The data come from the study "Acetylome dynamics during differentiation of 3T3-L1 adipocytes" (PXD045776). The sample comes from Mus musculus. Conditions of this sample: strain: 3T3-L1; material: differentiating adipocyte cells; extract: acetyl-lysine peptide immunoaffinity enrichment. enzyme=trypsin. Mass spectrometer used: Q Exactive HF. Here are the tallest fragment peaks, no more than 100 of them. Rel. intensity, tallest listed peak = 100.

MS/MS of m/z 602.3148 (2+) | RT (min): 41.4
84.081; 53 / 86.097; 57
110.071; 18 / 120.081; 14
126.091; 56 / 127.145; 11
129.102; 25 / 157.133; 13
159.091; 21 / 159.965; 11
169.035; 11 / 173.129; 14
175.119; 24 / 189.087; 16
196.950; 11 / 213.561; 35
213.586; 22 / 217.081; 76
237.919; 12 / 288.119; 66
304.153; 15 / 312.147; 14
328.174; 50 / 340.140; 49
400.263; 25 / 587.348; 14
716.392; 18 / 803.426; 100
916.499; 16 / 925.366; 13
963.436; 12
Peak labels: 803.426 = y(6); 217.081 = b(2); 288.119 = b(3); 86.097 = imm L/I; 126.091 = imm K(ac)-NH3; 175.119 = y(1); 716.392 = y(5); 916.499 = y(7); 189.087 = a(2); 587.348 = y(4)
Peptide candidates:
1. TDAISEEK[Acetyl]LR 99%
Elemental formula: C50H86N14O20
Precursor error: +0.6 ppm
Matched intensity: 50%
Bonds covered: 6 of 9
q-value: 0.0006
Taxon: Mus musculus